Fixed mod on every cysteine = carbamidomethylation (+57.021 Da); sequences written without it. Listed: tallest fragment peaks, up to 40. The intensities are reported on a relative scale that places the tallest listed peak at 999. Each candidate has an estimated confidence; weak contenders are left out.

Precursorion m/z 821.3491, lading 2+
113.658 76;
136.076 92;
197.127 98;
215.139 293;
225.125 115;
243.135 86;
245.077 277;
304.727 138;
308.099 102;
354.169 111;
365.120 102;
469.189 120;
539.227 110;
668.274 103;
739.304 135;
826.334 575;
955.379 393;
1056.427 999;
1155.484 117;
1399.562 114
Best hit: ELEDVTESAESM[Dioxidation]NR - 0.85
PTMs: dioxidation on M12
Elemental formula: C63H104N18O31S
Precursor mass error: +0.1 ppm
Explained intensity: 85%
Bond coverage: 8 of 13
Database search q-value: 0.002
From protein: Myosin-14 (MYH14, Q7Z406)
Location: 1923-1936
Species: Homo sapiens
Peaks accounted for: 1056.427 [y9] | 826.334 [y7] | 955.379 [y8] | 215.139 [a2] | 245.077 [int(ED)] | 739.304 [y6] | 469.189 [b4-H2O] | 1155.484 [y10] | 225.125 [b2-H2O] | 1399.562 [y12] | 354.169 [b3-H2O] | 539.227 [y4] | 668.274 [y5] | 243.135 [b2]

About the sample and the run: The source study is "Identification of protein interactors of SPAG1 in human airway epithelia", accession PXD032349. Taxonomy: Homo sapiens. The sample was digested using trypsin. Fragmentation: HCD; instrument: Q Exactive HF.